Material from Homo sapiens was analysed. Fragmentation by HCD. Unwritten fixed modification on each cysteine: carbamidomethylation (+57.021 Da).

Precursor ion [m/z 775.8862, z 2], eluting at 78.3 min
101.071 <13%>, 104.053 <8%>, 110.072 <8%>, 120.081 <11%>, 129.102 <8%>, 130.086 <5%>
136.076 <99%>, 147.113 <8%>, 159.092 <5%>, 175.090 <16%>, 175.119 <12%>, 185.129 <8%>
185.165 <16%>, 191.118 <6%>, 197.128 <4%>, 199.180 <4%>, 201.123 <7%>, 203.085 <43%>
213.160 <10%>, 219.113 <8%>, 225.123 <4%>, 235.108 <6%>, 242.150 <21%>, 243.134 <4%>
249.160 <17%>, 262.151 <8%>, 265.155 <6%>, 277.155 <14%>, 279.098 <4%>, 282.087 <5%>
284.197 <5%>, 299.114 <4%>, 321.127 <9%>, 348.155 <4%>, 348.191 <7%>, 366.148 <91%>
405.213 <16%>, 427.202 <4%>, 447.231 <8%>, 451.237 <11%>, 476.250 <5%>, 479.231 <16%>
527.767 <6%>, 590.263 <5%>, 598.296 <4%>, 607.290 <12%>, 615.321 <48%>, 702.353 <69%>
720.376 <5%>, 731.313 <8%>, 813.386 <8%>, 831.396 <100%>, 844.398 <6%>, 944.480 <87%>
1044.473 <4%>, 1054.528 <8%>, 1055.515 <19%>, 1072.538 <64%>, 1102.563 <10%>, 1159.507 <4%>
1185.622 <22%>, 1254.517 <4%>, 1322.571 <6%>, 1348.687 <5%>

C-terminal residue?
R, arginine.

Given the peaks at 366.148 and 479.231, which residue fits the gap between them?
Gap of 113.083 observed, consistent with residue mass 113.084 for leucine or isoleucine (L/I).

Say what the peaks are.
175.119 -> y1, 262.151 -> y2, 447.231 -> y4, 615.321 -> y6, 702.353 -> y7, 831.396 -> y8, 944.480 -> y9, 1072.538 -> y10, 1185.622 -> y11, 1348.687 -> y12, 203.085 -> b2, 366.148 -> b3, 479.231 -> b4, 607.290 -> b5, 720.376 -> b6, 598.296 -> y6-NH3, 813.386 -> y8-H2O, 1054.528 -> y10-H2O, 1055.515 -> y10-NH3, 527.767 -> y10-H2O^2, 590.263 -> b5-NH3, 175.090 -> a2, 451.237 -> a4, 235.108 -> AY internal, 242.150 -> LQ internal, 243.134 -> IQ(deam) internal, 249.160 -> YL-CO internal, 277.155 -> YL internal, 348.191 -> AYL internal, 405.213 -> YLQ internal, 476.250 -> AYLQ internal, 101.071 -> immonium Q, 104.053 -> immonium M, 136.076 -> immonium Y

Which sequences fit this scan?
1. MAYLQIQ(deam)SPAGQSR 0.99